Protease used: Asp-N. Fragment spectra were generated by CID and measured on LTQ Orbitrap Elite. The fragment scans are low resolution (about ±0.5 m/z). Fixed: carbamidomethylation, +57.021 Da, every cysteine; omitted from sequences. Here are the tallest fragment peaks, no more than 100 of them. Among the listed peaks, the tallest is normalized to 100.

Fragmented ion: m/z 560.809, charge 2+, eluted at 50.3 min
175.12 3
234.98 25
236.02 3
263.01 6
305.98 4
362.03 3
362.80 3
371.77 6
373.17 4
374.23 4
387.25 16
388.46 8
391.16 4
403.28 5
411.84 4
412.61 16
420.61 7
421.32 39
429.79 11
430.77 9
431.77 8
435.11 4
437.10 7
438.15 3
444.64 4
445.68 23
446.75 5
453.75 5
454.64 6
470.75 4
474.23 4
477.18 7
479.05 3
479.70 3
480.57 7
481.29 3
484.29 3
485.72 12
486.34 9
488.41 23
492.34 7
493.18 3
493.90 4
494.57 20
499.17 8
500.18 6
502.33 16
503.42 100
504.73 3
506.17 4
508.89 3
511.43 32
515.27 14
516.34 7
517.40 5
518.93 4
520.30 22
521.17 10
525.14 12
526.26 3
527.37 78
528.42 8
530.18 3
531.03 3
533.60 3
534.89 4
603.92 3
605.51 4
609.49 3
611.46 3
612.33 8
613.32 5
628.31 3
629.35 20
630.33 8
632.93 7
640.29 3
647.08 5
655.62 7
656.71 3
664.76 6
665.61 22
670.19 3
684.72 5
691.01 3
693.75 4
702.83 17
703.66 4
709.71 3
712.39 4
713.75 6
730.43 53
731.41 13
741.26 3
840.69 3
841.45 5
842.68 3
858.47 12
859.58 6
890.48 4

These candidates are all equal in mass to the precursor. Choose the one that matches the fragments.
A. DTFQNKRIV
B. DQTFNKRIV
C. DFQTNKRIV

Final answer: C, DFQTNKRIV. Counting the matched b and y ions gives 8 for A, 9 for B and 13 for C.

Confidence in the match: firm, 99%
Fragment annotation: a2 at 234.98 | b2 at 263.01 | b3-H2O at 373.17 | y3 at 387.25 | b3 at 391.16 | y7++ at 429.79 | b7++ at 445.68 | b4-H2O at 474.23 | b8++ at 502.33 | y8++ at 503.42 | y4 at 515.27 | y4 isotope at 516.34 | y5-NH3 at 612.33 | y5 at 629.35 | y5 isotope at 630.33 | y6-H2O at 712.39 | y6 at 730.43 | y6 isotope at 731.41 | y7-NH3 at 841.45 | y7 at 858.47 | y7 isotope at 859.58 | b7 at 890.48